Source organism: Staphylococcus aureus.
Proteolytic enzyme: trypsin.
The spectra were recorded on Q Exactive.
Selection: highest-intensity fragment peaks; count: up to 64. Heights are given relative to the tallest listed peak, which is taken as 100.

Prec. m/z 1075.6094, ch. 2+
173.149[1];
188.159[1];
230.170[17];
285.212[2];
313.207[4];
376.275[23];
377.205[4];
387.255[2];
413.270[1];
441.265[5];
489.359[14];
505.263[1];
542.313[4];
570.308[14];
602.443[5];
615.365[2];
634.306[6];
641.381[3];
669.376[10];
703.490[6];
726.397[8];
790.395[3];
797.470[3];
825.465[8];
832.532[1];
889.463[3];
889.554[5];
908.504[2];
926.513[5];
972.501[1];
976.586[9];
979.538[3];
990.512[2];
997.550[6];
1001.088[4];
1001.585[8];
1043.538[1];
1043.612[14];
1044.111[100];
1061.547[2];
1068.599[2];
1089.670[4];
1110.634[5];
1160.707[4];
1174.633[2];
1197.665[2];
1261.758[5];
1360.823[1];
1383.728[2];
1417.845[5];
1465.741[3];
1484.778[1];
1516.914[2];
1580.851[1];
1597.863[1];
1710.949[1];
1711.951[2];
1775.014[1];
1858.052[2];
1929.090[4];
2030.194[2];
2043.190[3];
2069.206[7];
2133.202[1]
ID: (+229.16)-M(+15.99)QEVGVTAISGETIIK(+229.16)
Conf.: very strong
Modifications: a TMT 6/10/11-plex tag on the N-terminus, oxidation on M1 and a TMT 6/10/11-plex tag on K16
Molecular formula: C88[13C]8H166N20[15N]2O30S
Error: -1.3 ppm
Explained intensity: 55%
Bond coverage: 15 of 15
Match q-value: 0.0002
From protein: Alanine dehydrogenase 1 (ald1, P63478)
Location: 105-120
Taxon: Staphylococcus aureus
Stretches of unproven order: none
Peak annotations: 230.170: tag ion, 376.275: y1, 377.205: b1, 441.265: b2-CH4SO, 489.359: y2, 505.263: b2, 570.308: b3-CH4SO, 602.443: y3, 634.306: b3, 669.376: b4-CH4SO, 703.490: y4, 726.397: b5-CH4SO, 790.395: b5, 825.465: b6-CH4SO, 832.532: y5, 889.463: b6, 889.554: y6, 926.513: b7-CH4SO, 972.501: b7-H2O, 976.586: y7, 990.512: b7, 997.550: b8-CH4SO, 1043.538: b8-H2O, 1043.612: prec-CH4SO++, 1061.547: b8, 1089.670: y8, 1110.634: b9-CH4SO, 1160.707: y9, 1174.633: b9, 1197.665: b10-CH4SO, 1261.758: y10, 1360.823: y11, 1383.728: b12-CH4SO, 1417.845: y12, 1484.778: b13-CH4SO, 1516.914: y13, 1597.863: b14-CH4SO, 1710.949: b15-CH4SO